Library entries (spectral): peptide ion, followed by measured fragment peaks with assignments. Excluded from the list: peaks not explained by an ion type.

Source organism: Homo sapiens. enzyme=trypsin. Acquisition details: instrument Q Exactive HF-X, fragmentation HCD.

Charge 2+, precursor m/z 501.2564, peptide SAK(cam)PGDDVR
112.088=2 (imm(R-NH3))
131.082=9 (a(2))
158.093=4 (y(1)-NH3)
159.077=4 (b(2))
175.120=21 (y(1))
257.161=5 (y(2)-NH3)
270.109=3 (int PGD)
274.188=97 (y(2))
327.167=14 (b(3)-NH3)
344.195=2 (b(3))
385.137=14 (int PGDD)
389.215=11 (y(3))
422.223=4 (y(7)++)
561.264=5 (y(5))
641.294=4 (y(6)-NH3)
658.318=100 (y(6))
843.434=2 (y(7))
Match confidence: probable, 90%

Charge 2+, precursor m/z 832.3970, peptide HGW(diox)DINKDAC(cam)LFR
110.072=93 (imm(H))
120.081=28 (imm(F))
167.093=17 (a(2))
175.120=100 (y(1))
195.089=92 (b(2))
528.183=24 (b(4))
666.345=49 (y(5))
763.858=12 (y(12)++)
764.354=19 (y(12)++ isotope)
781.370=30 (y(6))
823.382=25 (p-H2O++)
823.877=28 (p-NH3++)
1023.510=23 (y(8))
1136.599=21 (y(9))
1251.623=20 (y(10))
Match confidence: probable, 90%